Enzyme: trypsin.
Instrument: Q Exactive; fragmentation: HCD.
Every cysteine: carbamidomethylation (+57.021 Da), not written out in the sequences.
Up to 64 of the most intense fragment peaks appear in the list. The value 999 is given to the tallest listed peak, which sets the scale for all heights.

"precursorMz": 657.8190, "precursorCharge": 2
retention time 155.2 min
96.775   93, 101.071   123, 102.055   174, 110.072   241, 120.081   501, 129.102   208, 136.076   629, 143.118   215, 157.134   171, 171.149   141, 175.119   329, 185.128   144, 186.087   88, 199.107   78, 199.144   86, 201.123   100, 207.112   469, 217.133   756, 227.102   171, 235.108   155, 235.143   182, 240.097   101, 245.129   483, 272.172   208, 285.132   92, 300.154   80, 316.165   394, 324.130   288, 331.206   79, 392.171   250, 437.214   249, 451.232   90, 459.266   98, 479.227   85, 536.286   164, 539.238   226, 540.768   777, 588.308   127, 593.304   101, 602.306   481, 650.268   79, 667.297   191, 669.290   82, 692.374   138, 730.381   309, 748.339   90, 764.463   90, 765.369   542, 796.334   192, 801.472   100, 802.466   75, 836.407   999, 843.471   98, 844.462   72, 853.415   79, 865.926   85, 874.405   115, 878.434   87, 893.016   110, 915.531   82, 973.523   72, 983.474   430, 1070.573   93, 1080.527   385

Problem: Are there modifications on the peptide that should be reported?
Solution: No, none.

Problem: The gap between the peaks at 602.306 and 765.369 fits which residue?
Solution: With a residue mass of 163.063, tyrosine (Y) matches the gap of 163.063.

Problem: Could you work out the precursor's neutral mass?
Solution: Applying (m/z − 1.00728) × 2 yields 1313.623 Da.

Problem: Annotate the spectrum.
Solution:
175.119	y1 +R
272.172	y2 +P
602.306	y5 +GCI
765.369	y6 +Y
836.407	y7 +A
983.474	y8 +F
1080.527	y9 +P
540.768	y9²⁺
235.108	b2 +AY
479.227	b4 +PF
748.339	y6-NH3
207.112	a2
451.232	a4
217.133	internal PF-CO
245.129	internal PF
316.165	internal PFA
120.081	immonium F
136.076	immonium Y

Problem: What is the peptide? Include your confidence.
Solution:
- AYPFAYGCIPR, 99%

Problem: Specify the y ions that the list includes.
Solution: y1, y2, y5, y6, y7, y8 and y9.

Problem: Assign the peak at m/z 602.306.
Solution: m/z 602.306 is assigned as y5, that is, the last 5 residues (GCIPR), charge 1+.

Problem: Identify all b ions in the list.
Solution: b2 and b4.

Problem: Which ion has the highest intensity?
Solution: Peak m/z 836.407 -> y7: the last 7 residues (AYGCIPR), charge 1+.